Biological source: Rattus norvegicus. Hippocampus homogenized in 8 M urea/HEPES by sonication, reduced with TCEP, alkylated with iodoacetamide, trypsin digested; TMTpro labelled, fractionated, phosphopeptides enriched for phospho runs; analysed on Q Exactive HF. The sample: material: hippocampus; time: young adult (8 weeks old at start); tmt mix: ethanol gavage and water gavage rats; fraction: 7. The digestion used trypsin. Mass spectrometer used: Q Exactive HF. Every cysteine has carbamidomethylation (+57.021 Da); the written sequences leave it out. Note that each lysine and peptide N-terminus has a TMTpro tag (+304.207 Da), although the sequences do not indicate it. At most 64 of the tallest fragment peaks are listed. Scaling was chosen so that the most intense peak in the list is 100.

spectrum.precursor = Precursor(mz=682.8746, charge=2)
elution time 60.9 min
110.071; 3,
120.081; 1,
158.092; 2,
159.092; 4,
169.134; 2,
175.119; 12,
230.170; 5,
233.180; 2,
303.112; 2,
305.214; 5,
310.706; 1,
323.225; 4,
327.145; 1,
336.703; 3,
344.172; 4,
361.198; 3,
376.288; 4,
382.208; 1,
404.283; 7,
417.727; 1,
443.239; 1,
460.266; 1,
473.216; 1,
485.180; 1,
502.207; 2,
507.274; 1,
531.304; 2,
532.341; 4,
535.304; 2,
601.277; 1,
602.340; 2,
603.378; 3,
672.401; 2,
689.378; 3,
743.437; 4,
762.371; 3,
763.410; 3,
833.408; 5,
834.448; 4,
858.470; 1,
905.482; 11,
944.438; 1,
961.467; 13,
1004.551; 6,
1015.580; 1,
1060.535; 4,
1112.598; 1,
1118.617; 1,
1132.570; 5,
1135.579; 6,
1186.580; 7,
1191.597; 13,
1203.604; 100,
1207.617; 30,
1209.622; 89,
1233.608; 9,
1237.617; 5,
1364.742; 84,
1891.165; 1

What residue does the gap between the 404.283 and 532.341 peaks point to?
With a residue mass of 128.059, glutamine (Q) matches the gap of 128.058.

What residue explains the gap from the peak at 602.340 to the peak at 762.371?
Observed 160.031, residue mass 160.031, matched to cysteine (C) with carbamidomethylation.

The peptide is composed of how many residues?
9 amino acid residues.

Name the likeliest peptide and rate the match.
VQACAAVWR
Probability: 99%
Other contenders: none

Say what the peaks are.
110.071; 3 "unknown",
120.081; 1 "unknown",
158.092; 2 "y1-17",
159.092; 4 "immonium W",
169.134; 2 "unknown",
175.119; 12 "y1",
230.170; 5 "unknown",
233.180; 2 "unknown",
303.112; 2 "unknown",
305.214; 5 "tag ion",
310.706; 1 "unknown",
323.225; 4 "unknown",
327.145; 1 "unknown",
336.703; 3 "unknown",
344.172; 4 "y2-17",
361.198; 3 "y2",
376.288; 4 "a1",
382.208; 1 "unknown",
404.283; 7 "b1",
417.727; 1 "unknown",
443.239; 1 "y3-17",
460.266; 1 "y3",
473.216; 1 "unknown",
485.180; 1 "unknown",
502.207; 2 "unknown",
507.274; 1 "unknown",
531.304; 2 "y4",
532.341; 4 "b2",
535.304; 2 "unknown",
601.277; 1 "unknown",
602.340; 2 "y5",
603.378; 3 "b3",
672.401; 2 "unknown",
689.378; 3 "unknown",
743.437; 4 "unknown",
762.371; 3 "y6",
763.410; 3 "b4",
833.408; 5 "y7",
834.448; 4 "b5",
858.470; 1 "unknown",
905.482; 11 "b6",
944.438; 1 "y8-17",
961.467; 13 "y8",
1004.551; 6 "b7",
1015.580; 1 "unknown",
1060.535; 4 "unknown",
1112.598; 1 "unknown",
1118.617; 1 "unknown",
1132.570; 5 "unknown",
1135.579; 6 "unknown",
1186.580; 7 "unknown",
1191.597; 13 "unknown",
1203.604; 100 "unknown",
1207.617; 30 "unknown",
1209.622; 89 "unknown",
1233.608; 9 "unknown",
1237.617; 5 "unknown",
1364.742; 84 "precursor",
1891.165; 1 "unknown"

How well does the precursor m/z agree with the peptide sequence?
The error is -0.6 ppm, given a calculated m/z of 682.8750.